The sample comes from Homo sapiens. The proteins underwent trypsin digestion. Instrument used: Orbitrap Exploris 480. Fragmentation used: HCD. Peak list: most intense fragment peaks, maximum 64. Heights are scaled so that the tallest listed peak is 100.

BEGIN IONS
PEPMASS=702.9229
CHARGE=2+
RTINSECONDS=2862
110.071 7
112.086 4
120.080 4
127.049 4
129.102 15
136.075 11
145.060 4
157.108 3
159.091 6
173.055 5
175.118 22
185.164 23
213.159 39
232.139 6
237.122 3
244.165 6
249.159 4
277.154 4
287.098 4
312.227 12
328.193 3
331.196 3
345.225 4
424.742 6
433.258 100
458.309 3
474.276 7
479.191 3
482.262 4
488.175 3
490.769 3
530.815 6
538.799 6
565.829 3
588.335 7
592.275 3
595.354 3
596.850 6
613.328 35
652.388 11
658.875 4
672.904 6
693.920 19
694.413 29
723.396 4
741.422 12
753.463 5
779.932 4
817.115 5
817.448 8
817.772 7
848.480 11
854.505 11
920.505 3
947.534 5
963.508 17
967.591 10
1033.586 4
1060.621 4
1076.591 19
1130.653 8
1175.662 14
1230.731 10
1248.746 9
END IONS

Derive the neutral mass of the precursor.
Neutral mass: 1403.831 Da; formula: (m/z − 1.00728) × 2.

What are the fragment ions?
y1	175.118
y2	232.139
y3	345.225
y4	458.309
y6	652.388
y8^2	433.258
y9^2	490.769
y11^2	596.850
b2	213.159
b3	312.227
b7	753.463
b9	947.534
b9^2	474.276
b10	1060.621
b10^2	530.815
b12	1230.731
y1-18	157.108
y3-17	328.193
y8-17	848.480
y8-17^2	424.742
y9-17	963.508
y9-17^2	482.262
y10-17	1076.591
y10-17^2	538.799
y11-17	1175.662
y11-17^2	588.335
a2	185.164
precursor-18^2	693.920
precursor-17^2	694.413
int. DG-28	145.060
int. DG	173.055
Imm-H	110.071
Imm-R-17	112.086

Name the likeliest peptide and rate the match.
  VLVLDGRGHLLGR [99%]

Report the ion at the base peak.
mz=433.258; ion=y8^2; description=the last 8 residues (GRGHLLGR), charge 2+

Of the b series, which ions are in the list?
b2, b3, b7, b9, b10 and b12.